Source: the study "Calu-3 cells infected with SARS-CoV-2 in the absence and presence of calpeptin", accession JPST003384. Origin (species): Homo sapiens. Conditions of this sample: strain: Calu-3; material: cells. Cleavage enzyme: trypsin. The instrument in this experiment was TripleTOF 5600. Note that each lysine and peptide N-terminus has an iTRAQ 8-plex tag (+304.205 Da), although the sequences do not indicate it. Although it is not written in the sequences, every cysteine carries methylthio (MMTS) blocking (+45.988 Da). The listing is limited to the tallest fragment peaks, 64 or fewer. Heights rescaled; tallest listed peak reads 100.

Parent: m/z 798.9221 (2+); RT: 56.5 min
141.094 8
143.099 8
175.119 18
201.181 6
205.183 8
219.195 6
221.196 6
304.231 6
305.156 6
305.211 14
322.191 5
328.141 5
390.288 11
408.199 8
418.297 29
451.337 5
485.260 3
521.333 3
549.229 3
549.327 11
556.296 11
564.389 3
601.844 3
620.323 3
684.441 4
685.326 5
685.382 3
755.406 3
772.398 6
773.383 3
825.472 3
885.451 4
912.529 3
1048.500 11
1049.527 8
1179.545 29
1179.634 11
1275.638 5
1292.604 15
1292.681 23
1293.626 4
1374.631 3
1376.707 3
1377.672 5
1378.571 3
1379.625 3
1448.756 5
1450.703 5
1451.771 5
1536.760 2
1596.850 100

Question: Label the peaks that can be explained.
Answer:
y1 +R 175.119
y2 +F 322.191
y3 +Y 485.260
y4 +A 556.296
y5 +E 685.326
y7 +LS 885.451
y8 +Y 1048.500
y9 +M 1179.545
b1 +I 418.297
b2 +M 549.327
b4 +YL 825.472
b5 +S 912.529
b8 +EAY 1275.638
y2-NH3 305.156
a2 521.333
prec 1596.850
intact tag 305.211

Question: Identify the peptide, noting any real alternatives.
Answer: IMYLSEAYFR, 0.99

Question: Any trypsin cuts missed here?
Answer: None.

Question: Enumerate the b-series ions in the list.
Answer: b1, b2, b4, b5 and b8.